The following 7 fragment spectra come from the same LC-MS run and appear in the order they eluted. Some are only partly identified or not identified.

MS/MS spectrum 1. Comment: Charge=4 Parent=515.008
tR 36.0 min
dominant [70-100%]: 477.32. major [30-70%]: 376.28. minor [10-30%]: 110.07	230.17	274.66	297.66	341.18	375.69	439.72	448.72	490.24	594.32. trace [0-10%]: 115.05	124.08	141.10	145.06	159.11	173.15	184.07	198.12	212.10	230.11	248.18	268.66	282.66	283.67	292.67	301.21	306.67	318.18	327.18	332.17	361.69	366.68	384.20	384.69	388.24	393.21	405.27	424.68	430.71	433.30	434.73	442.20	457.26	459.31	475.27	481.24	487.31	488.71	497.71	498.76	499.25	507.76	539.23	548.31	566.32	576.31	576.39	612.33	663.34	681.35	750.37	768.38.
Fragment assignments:
- 376.28: y1+ +K(+229.16)
- 477.32: y2+ +T
- 576.39: y3+ +V
- 301.21: b1+ +(+229.16)-A
- 388.24: b2+ +S
- 475.27: b3+ +S
- 612.33: b4+ +H
- 306.67: b4++
- 497.71: b7++ +S(+79.97)SQ
- 459.31: y2-H2O+
- 457.26: b3-H2O+
- 594.32: b4-H2O+
- 297.66: b4-H2O++
- 681.35: b5-H3PO4+
- 341.18: b5-H3PO4++
- 768.38: b6-H3PO4+
- 384.69: b6-H3PO4++
- 424.68: b6-H2O++
- 448.72: b7-H3PO4++
- 488.71: b7-H2O++
- 499.25: b8-H3PO4++
- 539.23: b8-H2O++
- 115.05: int GG
- 145.06: int GS
- 212.10: int QT-H2O
- 230.11: int QT
- 110.07: imm H
- 230.17: tag ion
Leading candidate: (+229.16)-ASSHS(+79.97)SQTQGGGSVTK(+229.16) (prob. 0.90); or (+229.16)-ASSHSS(+79.97)QTQGGGSVTK(+229.16) (prob. 0.05)
The doubt is over which residue is modified.
Mods: a TMT 6/10/11-plex tag on the N-terminus, phosphorylation on S5 and a TMT 6/10/11-plex tag on K16 | Calculated mass: 2055.9992 Da | Bonds covered: 8 of 15 | Protein match: Prelamin-A/C (LMNA, P02545)

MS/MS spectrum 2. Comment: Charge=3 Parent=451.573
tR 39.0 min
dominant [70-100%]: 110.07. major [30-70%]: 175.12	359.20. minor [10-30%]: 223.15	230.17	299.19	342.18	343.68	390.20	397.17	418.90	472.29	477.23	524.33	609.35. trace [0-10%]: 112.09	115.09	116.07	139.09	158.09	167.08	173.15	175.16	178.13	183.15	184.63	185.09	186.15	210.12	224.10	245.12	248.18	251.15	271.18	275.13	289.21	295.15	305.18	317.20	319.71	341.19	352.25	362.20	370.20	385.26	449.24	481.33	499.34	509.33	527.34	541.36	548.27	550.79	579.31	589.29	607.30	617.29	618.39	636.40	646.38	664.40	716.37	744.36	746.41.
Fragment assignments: nothing assigned
Leading candidate: none found

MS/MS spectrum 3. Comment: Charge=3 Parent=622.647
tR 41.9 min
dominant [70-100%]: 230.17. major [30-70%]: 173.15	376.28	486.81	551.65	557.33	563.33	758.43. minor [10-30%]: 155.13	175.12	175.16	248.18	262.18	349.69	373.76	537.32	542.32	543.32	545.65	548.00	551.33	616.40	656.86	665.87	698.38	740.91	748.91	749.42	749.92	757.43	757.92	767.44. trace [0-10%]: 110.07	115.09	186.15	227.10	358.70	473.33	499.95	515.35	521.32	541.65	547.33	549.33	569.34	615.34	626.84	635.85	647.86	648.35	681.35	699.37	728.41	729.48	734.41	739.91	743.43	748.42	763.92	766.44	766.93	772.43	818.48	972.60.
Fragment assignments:
- 376.28: y1+ +K(+229.16)
- 373.76: y4++ +LTR
- 972.60: y6+ +PE
- 486.81: y6++
- 515.35: y2-NH3+
- 616.40: y3-NH3+
- 729.48: y4-NH3+
- 521.32: y7-H3PO4++
- 542.32: b3-H2O+
- 230.17: tag ion
Leading candidate: (+229.16)-SSRS(+79.97)S(+79.97)PELTRK(+229.16) (prob. 0.35); or (+229.16)-SS(+79.97)RSS(+79.97)PELTRK(+229.16) (prob. 0.25); or (+229.16)-S(+79.97)SRSS(+79.97)PELTRK(+229.16) (prob. 0.25)
The doubt is over which residue is modified.
Protein match: Serine/arginine repetitive matrix protein 2 (SRRM2, Q9UQ35)

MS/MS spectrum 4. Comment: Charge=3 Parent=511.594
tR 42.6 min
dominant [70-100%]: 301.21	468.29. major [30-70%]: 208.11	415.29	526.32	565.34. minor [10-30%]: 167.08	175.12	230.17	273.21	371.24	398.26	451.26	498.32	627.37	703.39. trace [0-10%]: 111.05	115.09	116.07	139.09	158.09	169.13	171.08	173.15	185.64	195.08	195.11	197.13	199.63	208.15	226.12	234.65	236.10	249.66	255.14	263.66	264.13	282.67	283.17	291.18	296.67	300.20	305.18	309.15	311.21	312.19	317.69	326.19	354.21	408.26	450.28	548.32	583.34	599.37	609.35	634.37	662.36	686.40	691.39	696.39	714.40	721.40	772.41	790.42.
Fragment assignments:
- 175.12: y1+ +R
- 371.24: y3+ +PV
- 468.29: y4+ +P
- 234.65: y4++
- 565.34: y5+ +P
- 283.17: y5++
- 301.21: b1+ +(+229.16)-A
- 398.26: b2+ +P
- 526.32: b3+ +Q
- 627.37: b4+ +T
- 714.40: b5+ +S
- 158.09: y1-NH3+
- 354.21: y3-NH3+
- 450.28: y4-H2O+
- 451.26: y4-NH3+
- 548.32: y5-NH3+
- 634.37: y6-H3PO4+
- 317.69: y6-H3PO4++
- 721.40: y7-H3PO4+
- 609.35: b4-H2O+
- 696.39: b5-H2O+
- 273.21: a1+
- 498.32: a3+
- 599.37: a4+
- 686.40: a5+
- 169.13: int PV-CO
- 195.11: int PP
- 197.13: int PV
- 226.12: int PQ
- 230.17: tag ion
Leading candidate: (+229.16)-APQTSSS(+79.97)PPPVR (prob. 0.98)
Mods: a TMT 6/10/11-plex tag on the N-terminus and phosphorylation on S7 | Calculated mass: 1531.7599 Da | Bonds covered: 9 of 11 | Protein match: Serine/arginine repetitive matrix protein 1 (SRRM1, Q8IYB3)

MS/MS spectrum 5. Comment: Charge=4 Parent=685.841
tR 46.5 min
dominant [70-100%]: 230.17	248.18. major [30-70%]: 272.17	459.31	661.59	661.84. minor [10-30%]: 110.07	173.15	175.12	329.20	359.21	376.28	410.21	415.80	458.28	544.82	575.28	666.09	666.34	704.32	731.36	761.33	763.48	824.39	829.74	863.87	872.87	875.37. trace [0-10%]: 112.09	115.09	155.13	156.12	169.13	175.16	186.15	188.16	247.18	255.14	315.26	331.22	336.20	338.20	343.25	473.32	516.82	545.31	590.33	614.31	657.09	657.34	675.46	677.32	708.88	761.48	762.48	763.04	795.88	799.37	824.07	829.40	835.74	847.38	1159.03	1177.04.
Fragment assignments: nothing assigned
Leading candidate: no reliable match

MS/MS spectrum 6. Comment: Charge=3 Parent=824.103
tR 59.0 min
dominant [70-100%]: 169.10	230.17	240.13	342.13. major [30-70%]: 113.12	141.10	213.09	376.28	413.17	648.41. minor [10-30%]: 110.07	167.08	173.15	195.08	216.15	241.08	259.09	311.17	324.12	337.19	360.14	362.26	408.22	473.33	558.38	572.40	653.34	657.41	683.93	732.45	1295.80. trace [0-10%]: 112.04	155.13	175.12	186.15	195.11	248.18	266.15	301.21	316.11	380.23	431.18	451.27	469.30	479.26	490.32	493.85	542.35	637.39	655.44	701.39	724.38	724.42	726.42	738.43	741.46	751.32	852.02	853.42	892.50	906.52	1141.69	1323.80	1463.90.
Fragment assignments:
- 376.28: y1+ +K(+229.16)
- 473.33: y2+ +P
- 1295.80: y8+
- 648.41: y8++
- 683.93: y9++ +A
- 301.21: b1+ +(+229.16)-A
- 542.35: y3-H2O+
- 230.17: tag ion
Leading candidate: (+229.16)-ADS(+79.97)T(+79.97)VQLAPSPPK(+229.16)SPK(+229.16) (prob. 0.50)

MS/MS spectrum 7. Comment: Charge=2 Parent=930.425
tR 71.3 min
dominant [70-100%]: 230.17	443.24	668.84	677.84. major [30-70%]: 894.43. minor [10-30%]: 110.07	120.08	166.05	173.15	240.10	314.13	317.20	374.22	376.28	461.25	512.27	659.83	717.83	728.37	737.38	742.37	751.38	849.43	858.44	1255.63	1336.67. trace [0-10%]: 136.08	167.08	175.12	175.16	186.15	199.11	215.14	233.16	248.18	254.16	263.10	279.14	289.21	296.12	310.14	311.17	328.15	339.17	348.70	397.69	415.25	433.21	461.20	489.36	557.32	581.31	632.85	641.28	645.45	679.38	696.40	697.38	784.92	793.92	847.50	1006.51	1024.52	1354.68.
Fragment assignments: nothing assigned
Leading candidate: no peptide assigned

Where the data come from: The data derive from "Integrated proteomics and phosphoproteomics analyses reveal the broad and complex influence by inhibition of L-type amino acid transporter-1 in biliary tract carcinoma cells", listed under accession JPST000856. This one is from Homo sapiens. Protease used: trypsin. Source instrument: Q Exactive.